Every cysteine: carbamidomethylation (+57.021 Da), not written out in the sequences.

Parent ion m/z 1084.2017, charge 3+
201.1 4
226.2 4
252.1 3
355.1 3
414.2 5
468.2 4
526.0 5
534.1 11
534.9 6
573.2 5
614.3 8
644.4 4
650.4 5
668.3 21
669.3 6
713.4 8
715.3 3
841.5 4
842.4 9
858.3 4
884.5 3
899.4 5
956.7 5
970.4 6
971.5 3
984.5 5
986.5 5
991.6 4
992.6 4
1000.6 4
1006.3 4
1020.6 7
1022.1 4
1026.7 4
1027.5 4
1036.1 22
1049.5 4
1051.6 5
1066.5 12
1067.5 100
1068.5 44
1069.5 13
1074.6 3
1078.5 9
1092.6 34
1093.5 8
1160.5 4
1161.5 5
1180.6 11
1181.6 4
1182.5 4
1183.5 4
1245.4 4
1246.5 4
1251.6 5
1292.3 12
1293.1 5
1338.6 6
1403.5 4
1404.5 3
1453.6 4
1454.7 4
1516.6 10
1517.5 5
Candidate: VTTDK(+8)DPK(+8)EEK(+8)EEEDDSALPQEVSIAASR(+10) (confidence 99%)
Mods: a heavy SILAC label on K5, a heavy SILAC label on K8, a heavy SILAC label on K11 and a heavy SILAC label on R29
Chemical formula: C109[13C]24H218N26[15N]10O56
Theoretical neutral mass: 3249.5826 Da
Explained intensity: 67%
Bond coverage: 13 of 28
Order not fixed by the main ion series: V1-T2, T3-D6, P7-D15, S24-I25, A27-R29
What each peak is: b2 (201.1) | y4 (414.2) | y10++ (534.1) | y6 (614.3) | b6 (668.3) | b6 13C (669.3) | y7 (713.4) | y8 (842.4) | b8-NH3 (884.5) | b15++ (899.4) | y9 (970.4) | y9 13C (971.5) | b17++ (1000.6) | b18++ (1036.1) | y10-H2O (1049.5) | y10 (1067.5) | y10 13C (1068.5) | prec-H2O+++ (1078.5) | b19++ (1092.6) | y11 (1180.6) | y11 13C (1181.6) | y12 (1251.6) | y23++ (1292.3) | y13 (1338.6) | y14 (1453.6) | b26++ (1454.7) | y27-H2O++ (1516.6)

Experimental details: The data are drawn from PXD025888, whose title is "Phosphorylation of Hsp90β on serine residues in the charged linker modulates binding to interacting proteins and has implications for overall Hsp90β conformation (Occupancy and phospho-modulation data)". Taxon: Homo sapiens. Instrument used: Orbitrap Fusion. Low-resolution MS/MS; allow 0.5 m/z on fragment masses.